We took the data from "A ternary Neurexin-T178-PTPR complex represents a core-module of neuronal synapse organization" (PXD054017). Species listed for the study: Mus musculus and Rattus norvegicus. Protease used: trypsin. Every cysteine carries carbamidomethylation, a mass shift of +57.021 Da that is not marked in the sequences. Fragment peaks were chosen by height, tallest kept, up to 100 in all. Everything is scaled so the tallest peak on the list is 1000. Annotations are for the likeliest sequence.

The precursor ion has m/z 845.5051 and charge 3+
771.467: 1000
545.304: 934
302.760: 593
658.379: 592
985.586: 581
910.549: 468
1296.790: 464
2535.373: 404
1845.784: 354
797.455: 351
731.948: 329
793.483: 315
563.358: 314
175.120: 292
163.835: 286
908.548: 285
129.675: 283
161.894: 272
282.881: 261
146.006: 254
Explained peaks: y1 +R = 175.120; y5 = 545.304; y6 +L = 658.379; y7 +L = 771.467; y9 +TI = 985.586; y12 +PTL = 1296.790; b6 = 563.358; b8 +YA = 797.455; b9 +L = 910.549
Best candidate: APPALIYALVTAGPTLTILLGELAR
Estimated confidence: 90%
Modifications: none | Molecular formula: C119H200N28O32 | Calculated monoisotopic mass: 2533.4883 Da | Mass error: +2.0 ppm | Bond coverage: 9 of 24 | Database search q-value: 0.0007 | Order taken from the database: A1-I6, Y7-A8, V10-G13, P14-L16, T17-I18, G21-A24